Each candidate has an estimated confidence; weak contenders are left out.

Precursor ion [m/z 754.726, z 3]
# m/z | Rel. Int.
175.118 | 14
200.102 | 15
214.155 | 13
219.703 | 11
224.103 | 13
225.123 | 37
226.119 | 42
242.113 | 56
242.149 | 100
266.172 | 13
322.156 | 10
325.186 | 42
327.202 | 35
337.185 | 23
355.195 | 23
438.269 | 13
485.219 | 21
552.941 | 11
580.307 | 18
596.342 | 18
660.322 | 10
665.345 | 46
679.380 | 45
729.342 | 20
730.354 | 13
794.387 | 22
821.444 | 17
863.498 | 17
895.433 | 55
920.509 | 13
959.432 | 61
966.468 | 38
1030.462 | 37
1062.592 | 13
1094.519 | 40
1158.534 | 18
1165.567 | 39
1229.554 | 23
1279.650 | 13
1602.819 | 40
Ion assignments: [(242.15, "b2+"), (959.43, "y7+"), (242.11, "internal-PGS"), (895.43, "y7-CH4SO+"), (665.35, "y5-CH4SO+"), (325.19, "internal-PQV"), (1602.82, "y14-CH4SO+"), (1165.57, "y10-CH4SO+"), (966.47, "y8-CH4SO+"), (225.12, "b2-NH3+"), (1030.46, "y8+"), (1229.55, "y10+"), (355.20, "internal-PGSL"), (794.39, "y6-CH4SO+"), (485.22, "y3+"), (729.34, "y5+"), (596.34, "b6+"), (580.31, "internal-PGSLPQ"), (1158.53, "y9+"), (821.44, "b8+"), (175.12, "y1+"), (438.27, "internal-LPQV"), (920.51, "b9+"), (224.10, "internal-PGS-H2O"), (214.16, "a2+"), (322.16, "y2+")]
Rank 1: LQPGSLPQVLAQATEMLYM[Oxidation]R [confident, 98%]
Modified residues: oxidation on M19
Calculated monoisotopic mass: 2261.1548 Da
Explained intensity: 73%
Backbone bonds with an ion: 12 of 19
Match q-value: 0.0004
Protein's organism: Mus musculus
Stretches of unproven order: L1-Q2, P3-L6, P7-Q8, T14-E15, M16-L17

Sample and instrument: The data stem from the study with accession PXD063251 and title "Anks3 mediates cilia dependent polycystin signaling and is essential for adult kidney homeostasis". The analysed material came from Mus musculus. Recorded for this sample: strain: Pkd1 flox/flox; Pax8rtTA; TetOCre; material: primary kidney cell culture; extract: anti-Anks3 immunoprecipitate, 75 kDa gel band. The peptides result from digestion with trypsin. These spectra were measured on Q Exactive Plus.